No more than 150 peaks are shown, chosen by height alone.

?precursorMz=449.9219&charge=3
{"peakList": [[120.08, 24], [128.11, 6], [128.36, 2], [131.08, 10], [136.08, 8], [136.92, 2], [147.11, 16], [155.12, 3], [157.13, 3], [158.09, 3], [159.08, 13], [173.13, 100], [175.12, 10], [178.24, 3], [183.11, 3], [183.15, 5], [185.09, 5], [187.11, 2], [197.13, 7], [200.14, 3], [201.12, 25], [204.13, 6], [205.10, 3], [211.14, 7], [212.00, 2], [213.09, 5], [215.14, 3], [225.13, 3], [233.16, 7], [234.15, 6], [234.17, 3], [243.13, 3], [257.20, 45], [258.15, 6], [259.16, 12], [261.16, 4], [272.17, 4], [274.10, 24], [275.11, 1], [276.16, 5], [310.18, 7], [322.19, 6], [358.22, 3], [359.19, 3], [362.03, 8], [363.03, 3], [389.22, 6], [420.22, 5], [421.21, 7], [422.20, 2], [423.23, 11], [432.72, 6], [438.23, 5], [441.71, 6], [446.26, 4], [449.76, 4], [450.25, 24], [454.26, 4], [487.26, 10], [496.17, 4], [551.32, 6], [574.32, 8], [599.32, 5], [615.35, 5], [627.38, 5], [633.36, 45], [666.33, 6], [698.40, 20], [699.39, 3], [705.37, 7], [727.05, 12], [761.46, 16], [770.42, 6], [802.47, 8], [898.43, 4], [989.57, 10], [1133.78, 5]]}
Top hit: TVSADIKPLFEK, 0.99
Intensity explained: 42%
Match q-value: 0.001
Observed mass: 1346.744 Da
Fragment matches: 147.11 [y1+], 173.13 [a2+], 183.11 [b2-H2O+], 201.12 [b2+], 258.15 [y2-H2O+], 274.10 [internal SAD], 275.11 [internal SAD iso1], 276.16 [y2+], 358.22 [internal PLF], 359.19 [b4+], 423.23 [y3+], 454.26 [b9-H2O++], 487.26 [internal PLFE], 574.32 [y10++], 615.35 [y5-H2O+], 633.36 [y5+], 761.46 [y6+], 989.57 [y8+]

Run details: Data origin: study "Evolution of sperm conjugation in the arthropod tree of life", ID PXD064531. Digestion enzyme: trypsin. Data were collected on Orbitrap Fusion Lumos.